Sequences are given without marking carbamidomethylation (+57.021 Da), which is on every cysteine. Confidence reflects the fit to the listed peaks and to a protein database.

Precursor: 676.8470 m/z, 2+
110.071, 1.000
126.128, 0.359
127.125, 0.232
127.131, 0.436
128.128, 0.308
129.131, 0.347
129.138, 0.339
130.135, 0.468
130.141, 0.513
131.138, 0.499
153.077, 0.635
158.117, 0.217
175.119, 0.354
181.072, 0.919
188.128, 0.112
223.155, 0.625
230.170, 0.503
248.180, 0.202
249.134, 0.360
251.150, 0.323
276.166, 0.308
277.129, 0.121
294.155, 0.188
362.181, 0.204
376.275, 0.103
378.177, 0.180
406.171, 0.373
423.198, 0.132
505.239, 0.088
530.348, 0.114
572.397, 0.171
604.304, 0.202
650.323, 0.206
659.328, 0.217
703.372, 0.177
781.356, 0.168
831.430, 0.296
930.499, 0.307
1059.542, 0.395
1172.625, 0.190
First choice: (+43.01)-HIEVQVAQETR
Confidence: 99%
Close rivals: none
PTMs: carbamylation on the N-terminus; Calculated monoisotopic mass: 1351.6844 Da; Precursor mass error: -3.7 ppm; Source protein: C-Jun-amino-terminal kinase-interacting protein 4 (SPAG9, O60271); Organism: Homo sapiens; Neutral mass: 1351.679 Da; Order not shown by the fragments: A7-E9
Matched peaks: 110.07 [imm(H)], 153.08 [a1], 175.12 [y1], 181.07 [b1], 276.17 [y2], 294.16 [b2], 423.20 [b3], 604.30 [y5], 650.32 [b5], 703.37 [y6], 831.43 [y7], 930.50 [y8], 1059.54 [y9], 1172.63 [y10]

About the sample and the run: Sample: Homo sapiens. Sample details: strain: U1810; material: lung cancer cell line cells; time: 32 h after transfection; method: TMT-10plex, HiRIEF, Q Exactive. The protease used was trypsin. Fragmentation = HCD.